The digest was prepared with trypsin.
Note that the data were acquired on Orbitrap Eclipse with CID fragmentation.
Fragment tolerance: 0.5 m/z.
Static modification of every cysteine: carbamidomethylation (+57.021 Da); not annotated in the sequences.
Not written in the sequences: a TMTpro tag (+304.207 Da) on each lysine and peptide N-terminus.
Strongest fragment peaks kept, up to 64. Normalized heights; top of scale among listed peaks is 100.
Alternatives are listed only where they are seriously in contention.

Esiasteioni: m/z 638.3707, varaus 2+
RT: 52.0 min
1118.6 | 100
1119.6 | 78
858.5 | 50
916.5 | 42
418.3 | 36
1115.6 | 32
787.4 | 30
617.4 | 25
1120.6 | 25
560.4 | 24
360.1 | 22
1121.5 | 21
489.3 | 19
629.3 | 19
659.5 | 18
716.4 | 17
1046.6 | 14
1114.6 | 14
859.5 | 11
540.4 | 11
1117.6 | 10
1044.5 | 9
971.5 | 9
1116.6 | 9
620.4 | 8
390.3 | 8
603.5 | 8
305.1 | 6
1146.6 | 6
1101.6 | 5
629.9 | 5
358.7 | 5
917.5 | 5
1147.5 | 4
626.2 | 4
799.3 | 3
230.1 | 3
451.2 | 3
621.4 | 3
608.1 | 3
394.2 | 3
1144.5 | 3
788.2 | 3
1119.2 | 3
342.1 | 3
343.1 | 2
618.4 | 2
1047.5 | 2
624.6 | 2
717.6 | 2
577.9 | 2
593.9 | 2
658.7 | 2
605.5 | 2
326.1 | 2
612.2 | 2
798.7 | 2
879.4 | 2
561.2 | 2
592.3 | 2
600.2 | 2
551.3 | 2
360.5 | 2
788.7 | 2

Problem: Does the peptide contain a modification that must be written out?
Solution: None.

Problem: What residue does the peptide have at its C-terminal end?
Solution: R, arginine.

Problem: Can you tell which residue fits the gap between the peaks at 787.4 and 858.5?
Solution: The residue mass of alanine (A) is 71.0, which matches the gap of 71.1.

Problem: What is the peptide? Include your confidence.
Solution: LAAVGAEQGR (high, 99%)

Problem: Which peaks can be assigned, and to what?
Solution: 858.5 (y9) | 916.5 (b7) | 418.3 (b1) | 787.4 (y8) | 617.4 (y6) | 560.4 (b3 or y5) | 360.1 (y3) | 489.3 (b2 or y4) | 629.3 (prec-18(2+)) | 659.5 (b4) | 716.4 (b5 or y7) | 859.5 (y9 isotope) | 1044.5 (b8) | 390.3 (a1) | 1101.6 (b9) | 358.7 (y7(2+)) | 917.5 (b7 isotope) | 394.2 (y8(2+)) | 788.2 (y8 isotope) | 342.1 (y3-18) | 618.4 (y6 isotope) | 600.2 (y6-17)

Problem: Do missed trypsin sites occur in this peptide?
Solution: Zero.

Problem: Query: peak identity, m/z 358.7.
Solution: The ion observed at m/z 358.7 is y7(2+). It represents the last 7 residues (VGAEQGR), charge 2+.

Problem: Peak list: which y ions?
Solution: y3, y6, y7, y8 and y9.